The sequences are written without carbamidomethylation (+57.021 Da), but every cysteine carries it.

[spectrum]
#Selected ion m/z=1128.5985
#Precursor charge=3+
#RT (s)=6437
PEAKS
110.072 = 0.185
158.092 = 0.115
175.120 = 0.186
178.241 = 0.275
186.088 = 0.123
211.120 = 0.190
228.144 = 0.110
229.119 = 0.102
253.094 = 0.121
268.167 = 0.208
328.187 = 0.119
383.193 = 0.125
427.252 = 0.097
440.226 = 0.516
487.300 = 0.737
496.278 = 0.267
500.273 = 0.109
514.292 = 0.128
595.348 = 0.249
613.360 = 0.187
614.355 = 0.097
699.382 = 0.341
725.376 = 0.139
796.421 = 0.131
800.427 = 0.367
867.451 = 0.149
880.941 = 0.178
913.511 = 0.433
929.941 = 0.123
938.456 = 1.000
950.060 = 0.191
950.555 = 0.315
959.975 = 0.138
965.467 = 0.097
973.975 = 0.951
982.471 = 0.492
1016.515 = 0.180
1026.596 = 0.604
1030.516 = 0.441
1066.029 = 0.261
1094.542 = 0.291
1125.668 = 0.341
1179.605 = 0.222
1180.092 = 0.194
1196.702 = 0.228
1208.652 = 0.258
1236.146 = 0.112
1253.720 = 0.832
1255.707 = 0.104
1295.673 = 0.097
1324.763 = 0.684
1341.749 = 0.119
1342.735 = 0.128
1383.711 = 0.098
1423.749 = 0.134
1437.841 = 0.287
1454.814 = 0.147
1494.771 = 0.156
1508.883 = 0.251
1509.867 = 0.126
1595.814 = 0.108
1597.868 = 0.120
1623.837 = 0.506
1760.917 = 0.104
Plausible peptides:
1) ARPDWVAADLLSQAEHDALAGAVLITPDAGLAR	99%
Formula: C149H239N43O47
Matched intensity: 75%
Cleavages seen: 24 of 32
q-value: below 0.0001
Order not fixed by the main ion series: A1-R2, P3-D4, W5-V6, P27-D28, A29-A32
Marked peaks: 110.07 is Imm-H, 158.09 is y1-17, 175.12 is y1, 211.12 is b2-17, 228.14 is b2, 229.12 is int(DL), 253.09 is int(HD), 440.23 is b4, 487.30 is y5, 699.38 is y7, 725.38 is b6, 796.42 is b7, 800.43 is y8, 867.45 is b8, 880.94 is b16^2, 913.51 is y9, 929.94 is b17-17^2, 938.46 is b17^2, 973.98 is b18^2, 982.47 is b9, 1026.60 is y10, 1030.52 is b19^2, 1066.03 is b20^2, 1094.54 is b21^2, 1125.67 is y11, 1179.61 is b23^2, 1196.70 is y12, 1208.65 is b11, 1236.15 is b24^2, 1253.72 is y13, 1295.67 is b12, 1324.76 is y14, 1423.75 is b13, 1437.84 is y15, 1494.77 is b14, 1508.88 is y16, 1595.81 is a15, 1623.84 is b15

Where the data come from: The sample originates from Moorella thermoacetica ATCC 39073. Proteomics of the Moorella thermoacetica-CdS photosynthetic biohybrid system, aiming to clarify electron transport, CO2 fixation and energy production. Experimental condition: strain: ATCC 39073. Protease used: trypsin. Instrument: Orbitrap Fusion Lumos (fragmentation by HCD).